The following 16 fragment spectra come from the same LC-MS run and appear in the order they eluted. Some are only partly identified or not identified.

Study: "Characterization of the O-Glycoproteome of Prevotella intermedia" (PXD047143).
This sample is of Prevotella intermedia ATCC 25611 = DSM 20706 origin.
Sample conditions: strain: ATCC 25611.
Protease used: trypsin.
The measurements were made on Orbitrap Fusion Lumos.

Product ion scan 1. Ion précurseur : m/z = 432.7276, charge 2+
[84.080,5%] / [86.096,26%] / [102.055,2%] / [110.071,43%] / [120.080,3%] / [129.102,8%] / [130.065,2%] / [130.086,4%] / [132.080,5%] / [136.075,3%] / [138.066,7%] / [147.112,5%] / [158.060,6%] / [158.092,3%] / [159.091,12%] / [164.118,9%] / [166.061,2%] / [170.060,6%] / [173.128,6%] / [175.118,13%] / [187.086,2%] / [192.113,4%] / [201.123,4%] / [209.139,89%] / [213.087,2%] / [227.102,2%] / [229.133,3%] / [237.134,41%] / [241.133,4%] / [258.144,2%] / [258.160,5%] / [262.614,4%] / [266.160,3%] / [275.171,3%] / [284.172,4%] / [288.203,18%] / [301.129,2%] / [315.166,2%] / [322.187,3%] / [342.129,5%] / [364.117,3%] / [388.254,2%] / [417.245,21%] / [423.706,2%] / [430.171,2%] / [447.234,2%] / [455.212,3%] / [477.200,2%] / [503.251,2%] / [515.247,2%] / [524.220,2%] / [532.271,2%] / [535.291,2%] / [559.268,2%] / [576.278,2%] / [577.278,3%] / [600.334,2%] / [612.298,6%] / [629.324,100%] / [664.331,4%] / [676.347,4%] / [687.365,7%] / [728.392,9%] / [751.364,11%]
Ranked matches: {"LSEM(ox)IQK": "90%"}
Calculated mass: 863.4423 Da
Fragment annotation: imm. K-NH3 (84.080), imm. L/I (86.096), imm. E (102.055), y1-H2O (129.102), y1-NH3 (130.086), y1 (147.112), a2 (173.128), b2 (201.123), y2-NH3 (258.144), y2 (275.171), y3 (388.254), b4 (477.200), y4 (535.291), y5-CH4SO (600.334), y5 (664.331), y6-CH4SO (687.365), y6 (751.364)
Likely interfering peptide: HVPDELR/2 at m/z 433.23, with y1 (175.118), b2 (237.134), y2 (288.203), y3 (417.245), y4 (532.271), y5 (629.324), y6 (728.392)

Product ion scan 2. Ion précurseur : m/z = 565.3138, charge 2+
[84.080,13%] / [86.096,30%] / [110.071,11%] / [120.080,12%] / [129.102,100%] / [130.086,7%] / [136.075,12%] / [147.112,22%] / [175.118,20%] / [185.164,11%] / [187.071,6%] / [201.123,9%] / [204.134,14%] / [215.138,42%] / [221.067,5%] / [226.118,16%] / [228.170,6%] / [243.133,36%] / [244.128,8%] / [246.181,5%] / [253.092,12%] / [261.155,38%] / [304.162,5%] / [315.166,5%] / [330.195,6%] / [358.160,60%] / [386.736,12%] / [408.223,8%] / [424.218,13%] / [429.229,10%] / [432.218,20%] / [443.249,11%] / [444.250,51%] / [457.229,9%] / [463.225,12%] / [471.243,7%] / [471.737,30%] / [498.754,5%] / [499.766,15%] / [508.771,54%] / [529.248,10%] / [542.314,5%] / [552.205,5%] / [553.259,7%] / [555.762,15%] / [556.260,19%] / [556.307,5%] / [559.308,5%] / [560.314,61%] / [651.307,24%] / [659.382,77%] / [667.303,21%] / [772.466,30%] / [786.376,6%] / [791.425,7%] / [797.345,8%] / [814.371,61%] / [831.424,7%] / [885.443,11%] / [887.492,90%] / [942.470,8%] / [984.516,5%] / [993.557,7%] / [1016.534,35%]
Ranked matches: {"IEDIVKQER": "99%"}
Calculated mass: 1128.6139 Da
Fragment annotation: imm. K-NH3 (84.080), imm. L/I (86.096), y1 (175.118), a2 (215.138), VK internal (228.170), b2 (243.133), y2 (304.162), y5++ (330.195), b3 (358.160), y6++ (386.736), y3 (432.218), a4 (443.249), y7++ (444.250), EDIV internal (457.229), b4 (471.243), y8-H2O++ (499.766), y8++ (508.771), p-H2O++ (556.307), y4 (560.314), y5 (659.382), y6 (772.466), y7 (887.492), y8 (1016.534)
Likely interfering peptide: HDKYIEVVK/2 at m/z 565.81, with y1 (147.112), y2 (246.181), b2 (253.092), b6 (786.376), b7 (885.443), b8 (984.516), y8 (993.557)

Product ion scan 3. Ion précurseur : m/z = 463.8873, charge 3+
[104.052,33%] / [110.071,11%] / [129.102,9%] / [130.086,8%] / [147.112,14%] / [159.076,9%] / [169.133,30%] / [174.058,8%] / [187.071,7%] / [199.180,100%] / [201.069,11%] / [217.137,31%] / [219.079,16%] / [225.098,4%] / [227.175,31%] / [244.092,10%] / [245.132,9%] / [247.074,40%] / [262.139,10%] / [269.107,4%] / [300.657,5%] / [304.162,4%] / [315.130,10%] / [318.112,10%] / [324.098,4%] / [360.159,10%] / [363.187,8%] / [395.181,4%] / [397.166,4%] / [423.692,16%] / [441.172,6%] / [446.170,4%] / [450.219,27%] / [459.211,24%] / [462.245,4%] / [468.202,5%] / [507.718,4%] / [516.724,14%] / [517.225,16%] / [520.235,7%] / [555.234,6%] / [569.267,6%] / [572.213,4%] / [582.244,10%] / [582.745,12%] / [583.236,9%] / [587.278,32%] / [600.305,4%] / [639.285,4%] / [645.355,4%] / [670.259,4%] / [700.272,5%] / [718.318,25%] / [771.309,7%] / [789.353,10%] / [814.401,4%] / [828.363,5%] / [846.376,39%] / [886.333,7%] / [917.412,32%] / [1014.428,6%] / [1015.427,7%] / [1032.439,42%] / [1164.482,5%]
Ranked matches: {"ILMDAGAMHSTDK": "99%"}
Calculated mass: 1388.6428 Da
Fragment annotation: imm. M (104.052), imm. H (110.071), y1-H2O (129.102), y1-NH3 (130.086), y1 (147.112), DA-CO internal (159.076), DA internal (187.071), a2 (199.180), LM-CO internal (217.137), MD-CO internal (219.079), HS internal (225.098), b2 (227.175), DAG internal (244.092), LM internal (245.132), MD internal (247.074), y2 (262.139), MH internal (269.107), DAGA internal (315.130), MDA internal (318.112), LMD internal (360.159), y3 (363.187), y7++ (395.181), GAMH internal (397.166), y8++ (423.692), HSTD internal (441.172), y4 (450.219), y9++ (459.211), y10-H2O++ (507.718), y10++ (516.724), y10++ iso1 (517.225), y5-H2O (569.267), y11++ (582.244), y11++ iso1 (582.745), y5 (587.278), y6 (718.318), y7 (789.353), y8-H2O (828.363), y8 (846.376), y9 (917.412), y10-H2O (1014.428), y10-H2O iso1 (1015.427), y10 (1032.439)

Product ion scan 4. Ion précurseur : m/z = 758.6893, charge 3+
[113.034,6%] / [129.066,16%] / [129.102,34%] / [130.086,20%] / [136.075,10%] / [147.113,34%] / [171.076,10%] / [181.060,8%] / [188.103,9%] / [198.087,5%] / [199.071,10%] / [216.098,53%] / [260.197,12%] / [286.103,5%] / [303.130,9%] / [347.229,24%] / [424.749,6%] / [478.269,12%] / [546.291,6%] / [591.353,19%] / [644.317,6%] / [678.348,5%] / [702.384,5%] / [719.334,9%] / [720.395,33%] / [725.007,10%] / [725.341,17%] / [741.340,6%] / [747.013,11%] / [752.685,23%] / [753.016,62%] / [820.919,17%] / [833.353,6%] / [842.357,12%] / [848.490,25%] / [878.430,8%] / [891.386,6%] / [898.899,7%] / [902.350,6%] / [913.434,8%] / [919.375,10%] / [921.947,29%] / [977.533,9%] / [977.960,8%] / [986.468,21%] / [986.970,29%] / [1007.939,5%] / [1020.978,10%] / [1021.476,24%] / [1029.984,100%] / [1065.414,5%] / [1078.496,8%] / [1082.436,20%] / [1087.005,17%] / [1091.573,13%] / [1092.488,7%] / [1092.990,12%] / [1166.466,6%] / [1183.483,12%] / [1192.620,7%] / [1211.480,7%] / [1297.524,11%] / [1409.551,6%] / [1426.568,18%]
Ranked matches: {"TNSESDREYTNEKELMSLK": "99%"}
Calculated mass: 2273.0482 Da
Fragment annotation: y1-H2O (129.102), y1-NH3 (130.086), imm. Y (136.075), y1 (147.113), a2 (188.103), b2-H2O (198.087), b2-NH3 (199.071), b2 (216.098), y2 (260.197), b3-NH3 (286.103), b3 (303.130), y3 (347.229), y7++ (424.749), y4 (478.269), y9++ (546.291), y5 (591.353), y11++ (678.348), y6-H2O (702.384), y6 (720.395), y18+++ (725.007), y18+++ iso1 (725.341), p-H2O+++ (752.685), p-NH3+++ (753.016), y13++ (820.919), b14-H2O++ (833.353), b14++ (842.357), y7 (848.490), y14++ (878.430), b15++ (898.899), b8-NH3 (902.350), y15-NH3++ (913.434), b8 (919.375), y15++ (921.947), y8 (977.533), y16-NH3++ (977.960), y16++ (986.468), y16++ iso1 (986.970), b17++ (1007.939), y17-H2O++ (1020.978), y17-NH3++ (1021.476), y17++ (1029.984), b9-NH3 (1065.414), y18-NH3++ (1078.496), b9 (1082.436), y18++ (1087.005), y9 (1091.573), b10-NH3 (1166.466), b10 (1183.483), y10 (1192.620), b11 (1297.524), b12-NH3 (1409.551), b12 (1426.568)

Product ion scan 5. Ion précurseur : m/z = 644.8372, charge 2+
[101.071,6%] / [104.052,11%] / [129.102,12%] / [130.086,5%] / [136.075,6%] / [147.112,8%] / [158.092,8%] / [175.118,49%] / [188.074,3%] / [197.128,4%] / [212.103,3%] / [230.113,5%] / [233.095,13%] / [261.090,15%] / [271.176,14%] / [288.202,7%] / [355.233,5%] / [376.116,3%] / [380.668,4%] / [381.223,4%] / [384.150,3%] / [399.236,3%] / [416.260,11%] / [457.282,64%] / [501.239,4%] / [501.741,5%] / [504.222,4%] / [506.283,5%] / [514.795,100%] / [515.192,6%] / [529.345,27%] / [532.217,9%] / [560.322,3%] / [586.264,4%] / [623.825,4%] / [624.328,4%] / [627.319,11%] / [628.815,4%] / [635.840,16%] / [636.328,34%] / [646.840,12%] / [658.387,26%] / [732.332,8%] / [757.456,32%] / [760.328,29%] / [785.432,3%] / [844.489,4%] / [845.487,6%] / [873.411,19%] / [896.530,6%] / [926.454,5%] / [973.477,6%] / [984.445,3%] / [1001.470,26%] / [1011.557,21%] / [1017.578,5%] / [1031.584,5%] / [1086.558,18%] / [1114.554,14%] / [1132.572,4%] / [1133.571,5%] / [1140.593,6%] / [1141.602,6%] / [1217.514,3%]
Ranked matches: {"MEDRVEIQIR": "99%"}
Calculated mass: 1287.6605 Da
Fragment annotation: imm. Q (101.071), imm. M (104.052), y1-NH3 (158.092), y1 (175.118), a2 (233.095), b2 (261.090), y2-NH3 (271.176), y2 (288.202), IQI internal (355.233), b3 (376.116), b6++ (380.668), y3-NH3 (399.236), y3 (416.260), y7++ (457.282), b8++ (501.239), a4 (504.222), y8-NH3++ (506.283), y8++ (514.795), b4-NH3 (515.192), y4 (529.345), b4 (532.217), p-NH3++ (636.328), y5 (658.387), a6 (732.332), y6 (757.456), b6 (760.328), b7 (873.411), y7-NH3 (896.530), a8 (973.477), b8-NH3 (984.445), b8 (1001.470), y8-NH3 (1011.557), a9 (1086.558), b9 (1114.554), y9-NH3 (1140.593), y9-NH3 iso1 (1141.602)

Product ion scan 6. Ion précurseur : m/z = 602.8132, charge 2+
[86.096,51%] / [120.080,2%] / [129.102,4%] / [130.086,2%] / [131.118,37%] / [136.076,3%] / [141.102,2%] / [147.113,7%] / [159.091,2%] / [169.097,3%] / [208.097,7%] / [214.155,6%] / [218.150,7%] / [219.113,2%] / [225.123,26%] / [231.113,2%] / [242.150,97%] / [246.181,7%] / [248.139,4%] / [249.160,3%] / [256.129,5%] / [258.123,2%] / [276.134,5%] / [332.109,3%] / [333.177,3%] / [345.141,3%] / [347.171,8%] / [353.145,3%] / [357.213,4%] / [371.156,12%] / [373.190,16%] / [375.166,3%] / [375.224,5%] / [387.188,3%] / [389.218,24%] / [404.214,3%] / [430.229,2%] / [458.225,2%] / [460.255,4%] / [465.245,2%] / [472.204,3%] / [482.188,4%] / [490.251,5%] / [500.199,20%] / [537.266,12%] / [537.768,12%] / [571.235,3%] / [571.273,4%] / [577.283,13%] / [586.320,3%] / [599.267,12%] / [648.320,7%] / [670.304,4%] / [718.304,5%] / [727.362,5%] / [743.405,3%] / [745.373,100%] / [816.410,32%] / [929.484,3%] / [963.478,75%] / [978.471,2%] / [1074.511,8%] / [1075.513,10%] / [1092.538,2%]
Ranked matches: {"IQFAPASDEVK": "99%"}
Calculated mass: 1203.6136 Da
Fragment annotation: imm. L/I (86.096), imm. F (120.080), y1-H2O (129.102), y1-NH3 (130.086), AP-CO internal (141.102), y1 (147.113), AP internal (169.097), a2 (214.155), FA internal (219.113), b2-NH3 (225.123), b2 (242.150), y2 (246.181), QF-CO internal (248.139), PAS internal (256.129), QF internal (276.134), SDE internal (332.109), QFA internal (347.171), y3-H2O (357.213), PASD internal (371.156), y7++ (373.190), y3 (375.224), b3 (389.218), b4 (460.255), y4 (490.251), PASDE internal (500.199), y10-H2O++ (537.266), y10-H2O++ iso1 (537.768), y5 (577.283), PASDEV internal (599.267), y6 (648.320), y7-H2O (727.362), y7 (745.373), y8 (816.410), y9 (963.478), y10-NH3 (1074.511), y10-NH3 iso1 (1075.513)

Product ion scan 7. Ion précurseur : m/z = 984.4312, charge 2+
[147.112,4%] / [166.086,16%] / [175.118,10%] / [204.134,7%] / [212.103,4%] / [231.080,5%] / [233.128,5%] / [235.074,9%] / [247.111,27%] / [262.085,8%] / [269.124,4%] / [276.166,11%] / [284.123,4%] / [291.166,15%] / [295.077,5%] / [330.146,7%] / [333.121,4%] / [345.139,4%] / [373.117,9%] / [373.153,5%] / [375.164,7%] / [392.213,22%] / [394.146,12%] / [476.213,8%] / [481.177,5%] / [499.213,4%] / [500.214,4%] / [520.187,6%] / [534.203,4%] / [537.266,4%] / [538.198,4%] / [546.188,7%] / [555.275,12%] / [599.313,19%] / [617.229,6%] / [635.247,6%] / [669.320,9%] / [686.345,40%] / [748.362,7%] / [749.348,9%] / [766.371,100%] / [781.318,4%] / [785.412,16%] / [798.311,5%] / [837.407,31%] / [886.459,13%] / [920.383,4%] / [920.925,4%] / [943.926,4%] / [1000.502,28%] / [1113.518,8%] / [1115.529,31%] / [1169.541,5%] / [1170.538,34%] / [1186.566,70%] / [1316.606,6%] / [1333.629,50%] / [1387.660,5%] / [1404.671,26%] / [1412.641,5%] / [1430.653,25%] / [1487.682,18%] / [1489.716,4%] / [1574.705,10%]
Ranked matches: {"VM(ox)M(ox)SGPYGEFAPNYTSGK": "99%"}
Calculated mass: 1966.8441 Da
Fragment annotation: y1 (147.112), y2 (204.134), PN internal (212.103), M(ox)S internal (235.074), b2 (247.111), y3 (291.166), M(ox)M(ox) internal (295.077), b3-CH4SO (330.146), PNY internal (375.164), y4 (392.213), b3 (394.146), PNYT internal (476.213), b4 (481.177), b5-H2O (520.187), y5-H2O (537.266), b5 (538.198), y5 (555.275), b6 (635.247), y6 (669.320), y7-H2O (748.362), y7-NH3 (749.348), y7 (766.371), b7 (798.311), y8 (837.407), b9-CH4SO (920.383), y10 (1113.518), y11 (1170.538), y13-H2O (1412.641), y13 (1430.653), y14 (1487.682), y15 (1574.705)

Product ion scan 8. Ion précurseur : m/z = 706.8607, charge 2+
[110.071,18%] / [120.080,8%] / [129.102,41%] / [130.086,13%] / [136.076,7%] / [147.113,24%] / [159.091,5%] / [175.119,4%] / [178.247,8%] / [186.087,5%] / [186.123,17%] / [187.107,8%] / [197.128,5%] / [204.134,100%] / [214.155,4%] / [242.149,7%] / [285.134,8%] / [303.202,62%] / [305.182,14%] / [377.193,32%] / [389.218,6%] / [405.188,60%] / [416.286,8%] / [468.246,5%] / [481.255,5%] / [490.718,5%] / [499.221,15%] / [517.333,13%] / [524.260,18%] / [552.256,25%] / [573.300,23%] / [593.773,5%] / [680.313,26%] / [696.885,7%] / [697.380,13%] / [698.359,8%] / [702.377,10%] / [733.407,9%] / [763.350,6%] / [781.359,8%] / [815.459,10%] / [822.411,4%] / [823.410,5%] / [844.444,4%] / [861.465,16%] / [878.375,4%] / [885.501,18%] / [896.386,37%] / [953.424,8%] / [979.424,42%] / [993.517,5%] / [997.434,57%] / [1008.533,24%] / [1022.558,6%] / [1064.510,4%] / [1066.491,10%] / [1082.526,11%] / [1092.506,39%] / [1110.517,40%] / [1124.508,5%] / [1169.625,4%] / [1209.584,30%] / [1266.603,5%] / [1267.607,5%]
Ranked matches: {"(pyro)-QGVHFQTDTIVGK": "99%"}
Calculated mass: 1411.7096 Da
Fragment annotation: imm. H (110.071), imm. F (120.080), y1-H2O (129.102), y1-NH3 (130.086), y1 (147.113), y2-H2O (186.123), y2-NH3 (187.107), y2 (204.134), HF internal (285.134), y3 (303.202), a4 (377.193), b4 (405.188), y4 (416.286), b9++ (499.221), y5 (517.333), a5 (524.260), b5 (552.256), y10++ (573.300), b6 (680.313), y7 (733.407), b7-H2O (763.350), b7 (781.359), y8-NH3 (844.444), y8 (861.465), b8-H2O (878.375), b8 (896.386), b9-H2O (979.424), b9 (997.434), y9 (1008.533), a10 (1082.526), b10-H2O (1092.506), b10 (1110.517), b11 (1209.584), b12 (1266.603), b12 iso1 (1267.607)

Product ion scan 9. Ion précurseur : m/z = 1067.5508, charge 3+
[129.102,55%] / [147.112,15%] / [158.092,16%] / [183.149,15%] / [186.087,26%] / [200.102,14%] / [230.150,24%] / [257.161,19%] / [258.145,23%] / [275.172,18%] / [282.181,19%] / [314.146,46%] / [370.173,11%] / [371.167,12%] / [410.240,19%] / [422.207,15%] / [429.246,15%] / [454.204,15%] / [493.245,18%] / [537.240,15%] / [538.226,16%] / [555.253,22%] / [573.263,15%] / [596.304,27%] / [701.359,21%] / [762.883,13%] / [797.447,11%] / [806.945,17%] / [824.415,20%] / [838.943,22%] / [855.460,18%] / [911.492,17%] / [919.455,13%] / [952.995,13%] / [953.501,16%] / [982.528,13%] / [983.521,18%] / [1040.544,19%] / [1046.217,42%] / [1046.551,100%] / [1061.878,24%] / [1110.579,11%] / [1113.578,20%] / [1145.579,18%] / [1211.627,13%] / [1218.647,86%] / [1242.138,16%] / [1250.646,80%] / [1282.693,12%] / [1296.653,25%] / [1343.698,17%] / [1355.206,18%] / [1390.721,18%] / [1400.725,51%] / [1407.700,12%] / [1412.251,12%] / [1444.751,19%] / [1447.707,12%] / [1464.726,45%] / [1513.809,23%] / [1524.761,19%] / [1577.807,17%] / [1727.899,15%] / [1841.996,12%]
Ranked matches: {"NAQGTTKPIAQADIDVLGGQFRPVTEAM(ox)QK": "99%"}
Calculated mass: 3199.6296 Da
Fragment annotation: y1-H2O (129.102), y1 (147.112), a2 (158.092), b2 (186.087), AQ internal (200.102), TK internal (230.150), y2-H2O (257.161), y2-NH3 (258.145), y2 (275.172), PIA internal (282.181), b3 (314.146), b4 (371.167), PIAQ internal (410.240), y3 (422.207), y4-CH4SO (429.246), b5-H2O (454.204), y4 (493.245), b6-H2O (555.253), b6 (573.263), PIAQAD internal (596.304), b7 (701.359), b15++ (762.883), y15-CH4SO++ (806.945), y15++ (838.943), y8-CH4SO (855.460), b9 (911.492), y8 (919.455), y17++ (952.995), y17++ iso1 (953.501), b10 (982.528), p-CH4SO+++ (1046.217), p-CH4SO+++ iso1 (1046.551), p-NH3+++ (1061.878), b11 (1110.579), y21-CH4SO++ (1113.578), y21++ (1145.579), y23-CH4SO++ (1218.647), y23-NH3++ (1242.138), y23++ (1250.646), b13 (1296.653), y12-CH4SO (1343.698), y13-CH4SO (1400.725), y12 (1407.700), y13-NH3 (1447.707), y13 (1464.726), y14-CH4SO (1513.809), b15 (1524.761), y14 (1577.807), y16-CH4SO (1727.899)

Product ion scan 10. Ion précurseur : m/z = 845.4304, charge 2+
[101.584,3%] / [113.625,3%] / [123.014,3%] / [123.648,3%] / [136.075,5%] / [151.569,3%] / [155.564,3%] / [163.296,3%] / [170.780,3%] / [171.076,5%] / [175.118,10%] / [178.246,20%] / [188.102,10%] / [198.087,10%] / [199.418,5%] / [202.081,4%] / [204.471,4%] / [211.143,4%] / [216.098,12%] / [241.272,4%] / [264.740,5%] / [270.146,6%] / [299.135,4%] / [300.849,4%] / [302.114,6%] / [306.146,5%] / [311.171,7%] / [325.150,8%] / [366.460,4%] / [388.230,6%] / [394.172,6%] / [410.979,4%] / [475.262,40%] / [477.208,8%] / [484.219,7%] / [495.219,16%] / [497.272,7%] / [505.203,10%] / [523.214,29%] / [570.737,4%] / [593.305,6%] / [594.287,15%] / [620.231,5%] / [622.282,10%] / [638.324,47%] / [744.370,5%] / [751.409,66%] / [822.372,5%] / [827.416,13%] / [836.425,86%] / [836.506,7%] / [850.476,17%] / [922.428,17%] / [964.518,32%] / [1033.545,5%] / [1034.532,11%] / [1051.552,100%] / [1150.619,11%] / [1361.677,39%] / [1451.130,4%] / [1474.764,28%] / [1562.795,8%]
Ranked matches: {"(pyro)-QSINGGVSNVLYSNVR": "99%"}
Calculated mass: 1688.8482 Da
Fragment annotation: imm. Y (136.075), a2 (171.076), y1 (175.118), SN internal (202.081), y3 (388.230), y4 (475.262), b6-NH3 (523.214), b7-NH3 (622.282), y5 (638.324), y6 (751.409), b9-H2O (822.372), p-H2O++ (836.425), y7 (850.476), b10-NH3 (922.428), y8 (964.518), y9-H2O (1033.545), b11-H2O (1034.532), y9 (1051.552), y10 (1150.619), y13-NH3 (1361.677), y14-NH3 (1474.764)

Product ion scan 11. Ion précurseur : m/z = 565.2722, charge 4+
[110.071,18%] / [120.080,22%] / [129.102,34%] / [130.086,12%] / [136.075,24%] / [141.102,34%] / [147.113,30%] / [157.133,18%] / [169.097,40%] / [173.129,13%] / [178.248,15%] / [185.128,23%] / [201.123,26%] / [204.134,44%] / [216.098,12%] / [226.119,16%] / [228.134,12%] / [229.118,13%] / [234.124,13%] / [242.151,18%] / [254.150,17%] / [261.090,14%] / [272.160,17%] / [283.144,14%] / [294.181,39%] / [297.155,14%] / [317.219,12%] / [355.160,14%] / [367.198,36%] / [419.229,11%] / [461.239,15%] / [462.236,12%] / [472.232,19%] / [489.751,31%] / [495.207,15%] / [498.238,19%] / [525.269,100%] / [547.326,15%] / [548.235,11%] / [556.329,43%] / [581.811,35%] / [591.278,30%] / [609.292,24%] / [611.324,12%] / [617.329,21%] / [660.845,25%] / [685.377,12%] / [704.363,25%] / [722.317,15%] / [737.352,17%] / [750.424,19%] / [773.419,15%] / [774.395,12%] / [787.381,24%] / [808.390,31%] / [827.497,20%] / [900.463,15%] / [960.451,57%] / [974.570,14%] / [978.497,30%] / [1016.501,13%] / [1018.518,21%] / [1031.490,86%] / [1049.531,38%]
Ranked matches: {"VTNFEMESSALAGLAQHMGHK": "99%"}
Calculated mass: 2257.0620 Da
Fragment annotation: imm. H (110.071), imm. F (120.080), y1-H2O (129.102), y1-NH3 (130.086), y1 (147.113), a2 (173.129), b2 (201.123), LAG internal (242.151), SAL-H2O internal (254.150), SAL internal (272.160), b3-H2O (297.155), y8++ (461.239), b4 (462.236), y4 (472.232), y9++ (489.751), y10++ (525.269), y11++ (581.811), b5 (591.278), y5 (609.292), y12++ (617.329), y13++ (660.845), y14++ (704.363), b6 (722.317), y6 (737.352), y7 (808.390), y9 (978.497), y10 (1049.531)

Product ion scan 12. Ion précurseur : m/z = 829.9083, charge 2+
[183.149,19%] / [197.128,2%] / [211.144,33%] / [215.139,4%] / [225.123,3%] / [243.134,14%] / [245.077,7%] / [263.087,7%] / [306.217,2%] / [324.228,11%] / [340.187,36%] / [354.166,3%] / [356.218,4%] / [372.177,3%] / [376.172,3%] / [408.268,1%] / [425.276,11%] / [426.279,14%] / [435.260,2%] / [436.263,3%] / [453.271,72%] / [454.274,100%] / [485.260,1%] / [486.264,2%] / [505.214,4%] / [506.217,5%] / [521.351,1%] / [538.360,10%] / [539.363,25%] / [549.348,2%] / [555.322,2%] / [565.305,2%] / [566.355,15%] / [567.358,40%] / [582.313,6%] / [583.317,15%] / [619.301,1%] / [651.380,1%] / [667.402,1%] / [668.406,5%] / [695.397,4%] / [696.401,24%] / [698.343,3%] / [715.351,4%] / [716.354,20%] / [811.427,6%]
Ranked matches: {"GFDVFVSDMSAIKDK": "60%"}
Fragment annotation: -

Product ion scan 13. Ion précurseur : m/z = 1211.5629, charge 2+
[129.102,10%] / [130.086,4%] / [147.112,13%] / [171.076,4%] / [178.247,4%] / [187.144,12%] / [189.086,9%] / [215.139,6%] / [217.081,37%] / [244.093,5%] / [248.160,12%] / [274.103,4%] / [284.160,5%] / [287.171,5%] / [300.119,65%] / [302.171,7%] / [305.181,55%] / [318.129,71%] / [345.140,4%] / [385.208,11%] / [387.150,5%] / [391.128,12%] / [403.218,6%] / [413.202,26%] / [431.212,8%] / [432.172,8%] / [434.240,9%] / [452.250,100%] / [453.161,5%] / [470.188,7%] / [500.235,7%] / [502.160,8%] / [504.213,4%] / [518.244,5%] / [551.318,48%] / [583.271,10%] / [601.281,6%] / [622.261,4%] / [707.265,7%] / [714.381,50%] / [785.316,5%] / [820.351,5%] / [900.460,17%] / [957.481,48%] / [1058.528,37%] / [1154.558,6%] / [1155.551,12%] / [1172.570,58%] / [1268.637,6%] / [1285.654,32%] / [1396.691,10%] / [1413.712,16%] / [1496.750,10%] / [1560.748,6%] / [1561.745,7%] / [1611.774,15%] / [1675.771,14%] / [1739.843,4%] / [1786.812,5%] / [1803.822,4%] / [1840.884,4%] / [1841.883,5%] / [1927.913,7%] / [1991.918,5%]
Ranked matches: {"SETISTQDM(ox)QLNTGWYVFGTK": "99%"}
Calculated mass: 2421.1158 Da
Fragment annotation: y1-H2O (129.102), y1-NH3 (130.086), y1 (147.112), TI-CO internal (187.144), a2 (189.086), TI internal (215.139), b2 (217.081), QD internal (244.093), y2 (248.160), TIS-H2O internal (284.160), y3-H2O (287.171), b3-H2O (300.119), TIS internal (302.171), y3 (305.181), b3 (318.129), TQD internal (345.140), QDM(ox) internal (391.128), a4 (403.218), b4-H2O (413.202), b4 (431.212), STQD internal (432.172), y4-H2O (434.240), y4 (452.250), b5-H2O (500.235), DM(ox)QL internal (504.213), b5 (518.244), y5 (551.318), b6-H2O (601.281), y6 (714.381), y7 (900.460), y8 (957.481), y9 (1058.528), y10-H2O (1154.558), y10-NH3 (1155.551), y10 (1172.570), y11-NH3 (1268.637), y11 (1285.654), y12-NH3 (1396.691), y12 (1413.712), y13-CH4SO (1496.750), y13 (1560.748), y13 iso1 (1561.745), y14-CH4SO (1611.774), y14 (1675.771), y15-CH4SO (1739.843), y15-NH3 (1786.812), y15 (1803.822), y16-CH4SO (1840.884), y16-CH4SO iso1 (1841.883), y17-CH4SO (1927.913), y17 (1991.918)

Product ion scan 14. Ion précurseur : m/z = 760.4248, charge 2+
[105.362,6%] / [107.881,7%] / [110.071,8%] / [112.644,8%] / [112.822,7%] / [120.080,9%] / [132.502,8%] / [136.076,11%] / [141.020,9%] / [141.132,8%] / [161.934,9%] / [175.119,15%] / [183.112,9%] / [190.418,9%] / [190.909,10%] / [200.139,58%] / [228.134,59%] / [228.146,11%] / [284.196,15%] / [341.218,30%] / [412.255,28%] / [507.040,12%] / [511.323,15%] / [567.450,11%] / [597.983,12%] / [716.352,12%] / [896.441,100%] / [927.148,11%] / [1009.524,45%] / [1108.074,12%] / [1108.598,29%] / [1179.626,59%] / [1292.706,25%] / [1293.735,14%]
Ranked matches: {"NIIAVIPYFGWAR": "99%"}
Calculated mass: 1518.8347 Da
Fragment annotation: imm. F (120.080), imm. Y (136.076), y1 (175.119), a2 (200.139), b2 (228.134), y2-H2O (228.146), IAV internal (284.196), b3 (341.218), b4 (412.255), b5 (511.323), y7 (896.441), y8 (1009.524), y9 (1108.598), y10 (1179.626), y11 (1292.706)

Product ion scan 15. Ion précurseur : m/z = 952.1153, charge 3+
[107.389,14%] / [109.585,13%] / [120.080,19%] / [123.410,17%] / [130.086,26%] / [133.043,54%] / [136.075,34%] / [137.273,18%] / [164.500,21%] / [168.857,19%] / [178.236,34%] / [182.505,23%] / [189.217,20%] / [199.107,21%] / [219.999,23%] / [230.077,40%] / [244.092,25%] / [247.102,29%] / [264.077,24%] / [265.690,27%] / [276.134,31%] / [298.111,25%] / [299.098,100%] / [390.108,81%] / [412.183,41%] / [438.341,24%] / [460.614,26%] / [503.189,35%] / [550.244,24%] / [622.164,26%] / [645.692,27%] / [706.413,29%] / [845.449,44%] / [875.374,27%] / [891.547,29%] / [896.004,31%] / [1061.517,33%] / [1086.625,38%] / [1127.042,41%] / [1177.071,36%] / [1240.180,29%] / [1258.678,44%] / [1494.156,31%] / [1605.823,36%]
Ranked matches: {"DNC(cam)LVDQEFQFAEGDKINVADWLK": "90%"}
Calculated mass: 2853.3280 Da
Fragment annotation: imm. F (120.080), y1-NH3 (130.086), imm. C(cam) (133.043), b2 (230.077), b3 (390.108), b4 (503.189), y7 (845.449), y9 (1086.625), y19++ (1127.042), y11 (1258.678), y14 (1605.823)

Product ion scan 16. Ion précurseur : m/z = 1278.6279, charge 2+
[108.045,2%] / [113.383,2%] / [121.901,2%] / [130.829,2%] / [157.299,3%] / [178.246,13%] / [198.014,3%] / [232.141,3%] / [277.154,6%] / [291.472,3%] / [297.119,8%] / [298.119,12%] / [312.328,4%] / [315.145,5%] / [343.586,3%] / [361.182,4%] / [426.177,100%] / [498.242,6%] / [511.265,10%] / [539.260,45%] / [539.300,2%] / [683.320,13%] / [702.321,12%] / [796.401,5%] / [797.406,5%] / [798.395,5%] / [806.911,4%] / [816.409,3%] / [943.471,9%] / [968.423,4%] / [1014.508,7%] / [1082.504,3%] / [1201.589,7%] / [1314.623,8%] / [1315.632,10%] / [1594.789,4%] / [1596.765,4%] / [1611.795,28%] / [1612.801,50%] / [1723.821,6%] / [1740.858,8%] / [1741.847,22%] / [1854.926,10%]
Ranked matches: {"(ac)-TRADSELKIC(cam)IFC(cam)GARPNFMK": "60%"}
Fragment annotation: y4 (539.260), b8 (943.471), y13-NH3 (1596.765), y14 (1741.847), y15 (1854.926)